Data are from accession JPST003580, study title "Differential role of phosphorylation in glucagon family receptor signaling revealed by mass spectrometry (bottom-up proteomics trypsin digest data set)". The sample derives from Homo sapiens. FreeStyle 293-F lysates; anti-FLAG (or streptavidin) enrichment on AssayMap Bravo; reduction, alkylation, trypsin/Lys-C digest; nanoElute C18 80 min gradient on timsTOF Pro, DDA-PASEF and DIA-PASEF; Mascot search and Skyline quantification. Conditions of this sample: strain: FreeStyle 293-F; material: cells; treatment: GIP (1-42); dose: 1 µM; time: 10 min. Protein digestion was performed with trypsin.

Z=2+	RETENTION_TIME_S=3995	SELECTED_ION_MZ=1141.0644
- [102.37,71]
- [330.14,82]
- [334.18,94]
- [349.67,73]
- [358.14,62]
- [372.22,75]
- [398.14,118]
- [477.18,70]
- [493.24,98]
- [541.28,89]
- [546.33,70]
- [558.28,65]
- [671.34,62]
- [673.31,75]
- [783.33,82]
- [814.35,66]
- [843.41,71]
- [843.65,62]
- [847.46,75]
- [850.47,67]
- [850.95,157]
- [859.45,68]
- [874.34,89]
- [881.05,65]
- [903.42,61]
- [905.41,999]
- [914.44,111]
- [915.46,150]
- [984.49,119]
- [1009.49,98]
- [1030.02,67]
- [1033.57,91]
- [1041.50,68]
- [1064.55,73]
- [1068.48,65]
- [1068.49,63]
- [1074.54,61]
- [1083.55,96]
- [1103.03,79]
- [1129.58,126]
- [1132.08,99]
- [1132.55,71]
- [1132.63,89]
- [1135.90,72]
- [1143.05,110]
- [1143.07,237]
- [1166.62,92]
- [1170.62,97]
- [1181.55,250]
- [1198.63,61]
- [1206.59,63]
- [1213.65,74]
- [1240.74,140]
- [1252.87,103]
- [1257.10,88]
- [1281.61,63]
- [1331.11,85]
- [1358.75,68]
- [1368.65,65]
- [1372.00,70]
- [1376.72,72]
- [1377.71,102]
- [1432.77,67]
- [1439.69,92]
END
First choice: [Carbamidomethyl]-SVNSLDGLASVLYPGC[Carbamidomethyl]DTLDK (very weak, 30%)
Measured neutral mass: 2280.114 Da
Annotation:
m/z 905.41: y8
m/z 1181.55: y10
m/z 914.44: b9
m/z 1377.71: b13 iso1
m/z 1083.55: b11-NH3
m/z 673.31: b6
m/z 1213.65: b12
m/z 1376.72: b13
m/z 843.41: b8
m/z 1132.55: p-NH3 2+
m/z 1068.48: y9